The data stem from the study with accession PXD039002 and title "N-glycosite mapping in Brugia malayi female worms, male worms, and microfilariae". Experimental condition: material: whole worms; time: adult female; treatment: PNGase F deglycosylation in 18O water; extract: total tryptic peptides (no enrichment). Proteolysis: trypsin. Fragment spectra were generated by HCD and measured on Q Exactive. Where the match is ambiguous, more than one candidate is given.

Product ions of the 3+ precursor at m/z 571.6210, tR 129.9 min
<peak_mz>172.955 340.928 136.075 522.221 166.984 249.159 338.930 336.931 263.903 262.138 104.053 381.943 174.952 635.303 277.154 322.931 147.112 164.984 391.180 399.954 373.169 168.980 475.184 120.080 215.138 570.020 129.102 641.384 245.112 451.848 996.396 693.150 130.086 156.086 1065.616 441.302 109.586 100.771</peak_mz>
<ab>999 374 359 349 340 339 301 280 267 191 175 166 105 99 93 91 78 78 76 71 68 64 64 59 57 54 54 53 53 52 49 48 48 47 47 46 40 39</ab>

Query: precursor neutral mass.
Result 1711.841 Da; calc: (m/z − 1.00728) × 3.

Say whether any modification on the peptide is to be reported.
No reportable modification.

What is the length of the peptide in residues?
Residues: 14.

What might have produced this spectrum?
YILTLLDDMIMEDK
Match confidence: high

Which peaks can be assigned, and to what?
147.112 y(1), 262.138 y(2), 391.180 y(3), 522.221 y(4), 635.303 y(5), 996.396 y(8), 277.154 b(2), 129.102 y(1)-H2O, 130.086 y(1)-NH3, 245.112 y(2)-NH3, 373.169 y(3)-H2O, 249.159 a(2), 441.302 int ILTL, 475.184 int LDDM, 104.053 M immonium, 136.075 Y immonium

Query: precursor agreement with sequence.
Theoretical m/z = 571.6210, thus error = 0.0 ppm.